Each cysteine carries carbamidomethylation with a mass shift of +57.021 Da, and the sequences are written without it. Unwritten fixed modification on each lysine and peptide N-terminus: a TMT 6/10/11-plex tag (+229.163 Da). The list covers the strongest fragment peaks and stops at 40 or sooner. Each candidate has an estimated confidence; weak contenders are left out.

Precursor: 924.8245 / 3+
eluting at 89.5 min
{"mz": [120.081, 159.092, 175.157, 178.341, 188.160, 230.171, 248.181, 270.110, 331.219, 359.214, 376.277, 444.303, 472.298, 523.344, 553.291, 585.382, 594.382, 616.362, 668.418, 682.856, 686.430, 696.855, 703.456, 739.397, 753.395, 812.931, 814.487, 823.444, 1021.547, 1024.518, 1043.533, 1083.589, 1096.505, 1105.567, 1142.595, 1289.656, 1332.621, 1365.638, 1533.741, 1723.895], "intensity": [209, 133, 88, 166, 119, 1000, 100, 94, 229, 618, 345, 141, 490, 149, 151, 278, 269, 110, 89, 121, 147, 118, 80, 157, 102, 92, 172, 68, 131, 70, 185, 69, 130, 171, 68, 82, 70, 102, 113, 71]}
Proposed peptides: unidentified
Neutral mass: 2771.452 Da

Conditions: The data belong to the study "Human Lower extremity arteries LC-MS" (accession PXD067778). Species sampled: Homo sapiens. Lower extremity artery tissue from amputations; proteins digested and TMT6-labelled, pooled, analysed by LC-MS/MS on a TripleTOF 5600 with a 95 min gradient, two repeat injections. The sample: material: lower extremity artery. The proteins underwent trypsin digestion. Data were collected with HCD fragmentation on TripleTOF 5600.